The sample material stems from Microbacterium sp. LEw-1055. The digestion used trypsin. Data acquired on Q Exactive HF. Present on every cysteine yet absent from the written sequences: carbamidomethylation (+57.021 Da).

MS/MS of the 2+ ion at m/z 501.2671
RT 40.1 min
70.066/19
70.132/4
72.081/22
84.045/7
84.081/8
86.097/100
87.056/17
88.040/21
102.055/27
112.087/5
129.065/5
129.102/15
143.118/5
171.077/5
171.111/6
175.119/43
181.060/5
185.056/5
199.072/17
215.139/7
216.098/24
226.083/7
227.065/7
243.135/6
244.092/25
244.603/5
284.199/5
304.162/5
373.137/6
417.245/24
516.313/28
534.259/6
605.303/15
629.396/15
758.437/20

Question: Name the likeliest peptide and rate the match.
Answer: NEEIVIER
Conf.: very high

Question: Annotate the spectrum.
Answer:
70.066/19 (none)
70.132/4 (none)
72.081/22 (Imm-V)
84.045/7 (Imm-E-H2O)
84.081/8 (none)
86.097/100 (Imm-L/I)
87.056/17 (a1)
88.040/21 (none)
102.055/27 (Imm-E)
112.087/5 (Imm-R-NH3)
129.065/5 (none)
129.102/15 (none)
143.118/5 (none)
171.077/5 (none)
171.111/6 (none)
175.119/43 (y1)
181.060/5 (none)
185.056/5 (none)
199.072/17 (none)
215.139/7 (internal-EI-CO)
216.098/24 (a2)
226.083/7 (b2-H2O)
227.065/7 (b2-NH3)
243.135/6 (internal-EI)
244.092/25 (b2)
244.603/5 (none)
284.199/5 (none)
304.162/5 (y2)
373.137/6 (b3)
417.245/24 (y3)
516.313/28 (y4)
534.259/6 (none)
605.303/15 (none)
629.396/15 (y5)
758.437/20 (y6)